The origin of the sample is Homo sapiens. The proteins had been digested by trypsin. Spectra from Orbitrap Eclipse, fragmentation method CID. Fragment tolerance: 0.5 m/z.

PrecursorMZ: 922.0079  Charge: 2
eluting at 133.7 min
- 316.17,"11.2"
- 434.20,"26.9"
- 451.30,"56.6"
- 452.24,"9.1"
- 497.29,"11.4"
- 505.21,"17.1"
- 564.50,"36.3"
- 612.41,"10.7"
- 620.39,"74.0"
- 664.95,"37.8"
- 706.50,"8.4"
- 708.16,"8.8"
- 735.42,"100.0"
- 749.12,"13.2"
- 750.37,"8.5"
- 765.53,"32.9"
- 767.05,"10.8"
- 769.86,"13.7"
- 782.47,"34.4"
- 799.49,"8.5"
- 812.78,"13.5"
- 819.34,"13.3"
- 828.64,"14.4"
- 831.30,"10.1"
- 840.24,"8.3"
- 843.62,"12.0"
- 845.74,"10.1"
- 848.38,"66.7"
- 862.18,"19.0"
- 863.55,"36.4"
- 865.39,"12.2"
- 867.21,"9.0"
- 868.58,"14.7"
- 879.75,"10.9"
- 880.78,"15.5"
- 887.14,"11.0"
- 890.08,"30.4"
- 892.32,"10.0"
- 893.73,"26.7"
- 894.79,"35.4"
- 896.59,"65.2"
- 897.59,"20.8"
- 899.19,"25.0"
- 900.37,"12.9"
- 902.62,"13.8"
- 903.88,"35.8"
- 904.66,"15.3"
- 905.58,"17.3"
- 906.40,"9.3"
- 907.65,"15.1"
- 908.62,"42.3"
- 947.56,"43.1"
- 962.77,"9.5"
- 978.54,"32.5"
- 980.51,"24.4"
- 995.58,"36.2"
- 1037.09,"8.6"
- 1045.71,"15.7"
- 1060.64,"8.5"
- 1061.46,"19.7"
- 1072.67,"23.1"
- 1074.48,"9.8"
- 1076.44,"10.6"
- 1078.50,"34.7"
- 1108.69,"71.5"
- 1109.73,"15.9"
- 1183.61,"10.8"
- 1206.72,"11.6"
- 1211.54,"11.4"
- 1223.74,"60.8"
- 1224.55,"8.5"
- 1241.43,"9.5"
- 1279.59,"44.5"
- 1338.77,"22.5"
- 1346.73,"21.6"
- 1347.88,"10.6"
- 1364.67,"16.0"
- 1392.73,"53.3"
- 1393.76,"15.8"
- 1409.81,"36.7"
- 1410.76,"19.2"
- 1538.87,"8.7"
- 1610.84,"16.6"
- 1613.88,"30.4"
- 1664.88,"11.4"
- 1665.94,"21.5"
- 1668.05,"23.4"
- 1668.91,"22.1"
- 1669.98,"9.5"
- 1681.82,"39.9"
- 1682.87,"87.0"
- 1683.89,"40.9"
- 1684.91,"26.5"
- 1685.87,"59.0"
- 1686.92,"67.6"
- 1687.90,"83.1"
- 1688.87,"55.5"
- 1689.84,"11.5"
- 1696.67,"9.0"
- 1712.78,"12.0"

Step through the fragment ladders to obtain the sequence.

The precursor sits at m/z 922.0079 with charge 2+, so the neutral mass is 1842.001 Da.

y ladder from the C-terminus, baseline water + proton = 19.018:
y1 451.30: +432.28 = K(+304.21)
y2 564.50: +113.20 = L/I
y(n) 782.47: +217.97 = possibly A + F, or A + M(+15.99), or M + S (order not shown)
y(n) 896.59: +114.12 = N
y(n) 995.58: +98.99 = V
y(n) 1108.69: +113.11 = L/I
y(n) 1223.74: +115.05 = D
y(n) 1338.77: +115.03 = D
y(n) 1409.81: +71.04 = A
Remaining mass between the last y ion and MH+: 433.20 = E with the terminal +304.21

b series from the N-terminal end, starting value H+ (1.007):
b2 505.21: +504.20 = possibly A + E, or L/I + S, or T + V, after taking off the terminal +304.21 (order not shown)
b3 620.39: +115.18 = D
b4 735.42: +115.03 = D
b5 848.38: +112.96 = L/I
b6 947.56: +99.18 = V
b7 1061.46: +113.90 = N
b(n) 1279.59: +218.13 = possibly A + F, or A + M(+15.99), or M + S (order not shown)
b(n) 1392.73: +113.14 = L/I
Mass difference, last b ion to MH+ minus H2O: 432.27 = K(+304.21)

Combined: [TMTpro]-EADDLVN(218.13 Da)LK[TMTpro]. These steps give only the mass of each gap. Mass does not tell L from I, so L stands for either.

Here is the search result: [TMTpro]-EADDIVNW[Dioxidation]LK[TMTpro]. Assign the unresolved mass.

W[Dioxidation] accounts for the 218.13 gap (calc. 218.069).
The peptide's calculated mass is 1842.002 Da.

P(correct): 90%
Peak assignments:
451.30 → y1+
452.24 → y1+ 13C
505.21 → b2+
564.50 → y2+
612.41 → y7++
620.39 → b3+
735.42 → b4+
765.53 → y3-NH3+
782.47 → y3+
848.38 → b5+
896.59 → y4+
897.59 → y4+ 13C
947.56 → b6+
995.58 → y5+
1061.46 → b7+
1108.69 → y6+
1109.73 → y6+ 13C
1206.72 → y7-NH3+
1223.74 → y7+
1224.55 → y7+ 13C
1279.59 → b8+
1338.77 → y8+
1392.73 → b9+
1393.76 → b9+ 13C
1409.81 → y9+
1410.76 → y9+ 13C